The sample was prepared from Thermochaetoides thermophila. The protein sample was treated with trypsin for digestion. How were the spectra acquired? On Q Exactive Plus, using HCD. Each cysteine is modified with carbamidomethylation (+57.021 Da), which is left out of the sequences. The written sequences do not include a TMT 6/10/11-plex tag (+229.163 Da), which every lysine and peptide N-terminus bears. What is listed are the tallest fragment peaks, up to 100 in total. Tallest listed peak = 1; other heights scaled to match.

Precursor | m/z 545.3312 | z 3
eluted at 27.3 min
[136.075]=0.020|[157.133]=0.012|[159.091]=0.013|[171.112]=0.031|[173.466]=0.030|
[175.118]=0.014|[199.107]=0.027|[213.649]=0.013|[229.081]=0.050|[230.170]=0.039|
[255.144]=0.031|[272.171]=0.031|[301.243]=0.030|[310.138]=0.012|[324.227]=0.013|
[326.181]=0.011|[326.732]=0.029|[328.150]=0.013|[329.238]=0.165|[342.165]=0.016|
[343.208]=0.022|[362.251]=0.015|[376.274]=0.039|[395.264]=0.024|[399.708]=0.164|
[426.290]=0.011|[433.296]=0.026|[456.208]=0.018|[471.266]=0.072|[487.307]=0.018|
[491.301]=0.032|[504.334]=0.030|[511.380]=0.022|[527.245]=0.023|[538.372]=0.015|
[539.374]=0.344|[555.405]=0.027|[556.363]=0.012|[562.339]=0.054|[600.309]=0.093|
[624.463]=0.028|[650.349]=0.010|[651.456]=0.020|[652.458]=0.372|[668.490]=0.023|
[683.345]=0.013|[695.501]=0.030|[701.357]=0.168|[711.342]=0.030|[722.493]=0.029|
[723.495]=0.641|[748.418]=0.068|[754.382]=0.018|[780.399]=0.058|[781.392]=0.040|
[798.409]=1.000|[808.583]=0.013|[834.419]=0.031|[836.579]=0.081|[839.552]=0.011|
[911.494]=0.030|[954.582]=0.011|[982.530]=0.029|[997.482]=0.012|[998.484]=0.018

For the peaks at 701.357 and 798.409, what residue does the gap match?
Delta = 97.052; match: proline (P) (residue mass 97.053).

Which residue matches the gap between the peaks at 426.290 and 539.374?
Subtraction gives 113.084, which matches the residue mass of leucine or isoleucine (L/I) (113.084).

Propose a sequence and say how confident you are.
VPLIAIPTEQAPR - secure

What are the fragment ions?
{"798.409": "y7", "723.495": "b5", "652.458": "b4", "539.374": "b3", "701.357": "y6", "329.238": "b1", "399.708": "y7(2+)", "600.309": "y5", "836.579": "b6", "471.266": "y4", "780.399": "y7-H2O", "230.170": "cleaved tag", "255.144": "y2-NH3", "272.171": "y2", "171.112": "int. PT-CO", "695.501": "a5", "911.494": "y8", "301.243": "a1", "982.530": "y9", "624.463": "a4", "199.107": "int. PT", "395.264": "int. PLIA", "527.245": "int. PTEQA", "511.380": "a3", "343.208": "y3", "456.208": "int. PTEQ", "175.118": "y1", "328.150": "int. PTE", "808.583": "a6", "324.227": "int. PLI", "683.345": "y6-H2O", "310.138": "int. PTE-H2O", "326.181": "y3-NH3", "426.290": "b2"}

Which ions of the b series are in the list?
b1, b2, b3, b4, b5 and b6.